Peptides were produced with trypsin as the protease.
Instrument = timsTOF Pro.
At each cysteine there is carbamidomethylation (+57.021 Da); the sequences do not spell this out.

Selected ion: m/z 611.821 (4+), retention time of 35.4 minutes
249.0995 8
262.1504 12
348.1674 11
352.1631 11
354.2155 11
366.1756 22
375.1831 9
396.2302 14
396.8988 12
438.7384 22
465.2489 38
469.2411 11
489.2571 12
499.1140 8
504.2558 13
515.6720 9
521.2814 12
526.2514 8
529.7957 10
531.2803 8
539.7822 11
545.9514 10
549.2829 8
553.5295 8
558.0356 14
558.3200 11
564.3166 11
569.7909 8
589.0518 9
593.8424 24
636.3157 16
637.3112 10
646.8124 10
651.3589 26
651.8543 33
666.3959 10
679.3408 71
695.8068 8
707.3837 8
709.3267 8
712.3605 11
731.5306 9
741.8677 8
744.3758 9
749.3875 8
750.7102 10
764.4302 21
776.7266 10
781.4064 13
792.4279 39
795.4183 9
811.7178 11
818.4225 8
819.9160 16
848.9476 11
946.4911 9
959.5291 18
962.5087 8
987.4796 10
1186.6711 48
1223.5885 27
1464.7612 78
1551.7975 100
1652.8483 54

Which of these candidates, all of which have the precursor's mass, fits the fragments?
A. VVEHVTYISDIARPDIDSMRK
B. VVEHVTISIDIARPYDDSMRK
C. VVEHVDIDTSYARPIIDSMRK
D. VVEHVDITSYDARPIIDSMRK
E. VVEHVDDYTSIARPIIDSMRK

The answer is D.

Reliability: high
Fragment matches: 521.2814 y4 | 636.3157 y5 | 749.3875 y6 | 959.5291 y8 | 558.3200 y9 2+ | 1186.6711 y10 | 593.8424 y10 2+ | 396.2302 y10 3+ | 651.3589 y11 2+ | 1464.7612 y12 | 1551.7975 y13 | 1652.8483 y14 | 465.2489 b4 | 564.3166 b5 | 679.3408 b6 | 792.4279 b7 | 962.5087 b17 2+ | 504.2558 y4-NH3 | 818.4225 y14-NH3 2+ | 764.4302 a7 | 348.1674 internal VEH-H2O | 352.1631 internal HVD | 366.1756 internal VEH | 375.1831 internal SMR